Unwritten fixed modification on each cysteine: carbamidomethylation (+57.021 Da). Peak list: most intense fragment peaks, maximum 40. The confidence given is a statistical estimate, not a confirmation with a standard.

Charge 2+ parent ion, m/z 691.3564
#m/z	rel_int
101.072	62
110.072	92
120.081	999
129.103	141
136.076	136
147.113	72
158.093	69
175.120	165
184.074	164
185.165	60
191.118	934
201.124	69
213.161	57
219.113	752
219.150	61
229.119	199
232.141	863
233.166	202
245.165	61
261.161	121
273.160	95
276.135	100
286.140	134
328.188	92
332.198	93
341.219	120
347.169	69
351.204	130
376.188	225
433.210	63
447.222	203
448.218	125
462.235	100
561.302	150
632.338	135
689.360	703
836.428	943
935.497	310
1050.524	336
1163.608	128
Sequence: AFLDVFGALTDGR (0.99)
Mods: none | Molecular formula: C63H96N16O19 | Calculated mass: 1380.7038 Da | Precursor mass error: -4.0 ppm | Share of listed intensity explained: 84% | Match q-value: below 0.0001 | From protein: RlpA-like protein double-psi beta-barrel domain-containing protein (NCU04603, Q1K6B7) | Residues: 244-256 | Taxon: Neurospora crassa | Neutral mass: 1380.698 Da
Fragment matches: 120.081 = immonium F, 836.428 = y8, 191.118 = a2, 232.141 = y2, 219.113 = b2, 689.360 = y7, 1050.524 = y10, 935.497 = y9, 376.188 = internal FLD, 447.222 = b4, 233.166 = internal FL-28, 229.119 = internal LD, 175.120 = y1, 561.302 = y5, 632.338 = y6, 1163.608 = y11, 448.218 = y4, 261.161 = internal FL, 276.135 = internal FGA, 332.198 = b3, 328.188 = internal LDV, 201.124 = internal LD-28, 347.169 = y3, 158.093 = y1-17

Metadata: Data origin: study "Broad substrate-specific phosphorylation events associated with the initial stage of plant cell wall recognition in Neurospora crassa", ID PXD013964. The sample originates from Neurospora crassa. Experimental condition: strain: FGSC 2489; genotype: wild type; medium: Vogel's salts, pre-grown on 2% sucrose; treatment: cellobiose; dose: 0.5%; time: 2 minute. For digestion, trypsin was used. Acquisition was done on Q Exactive.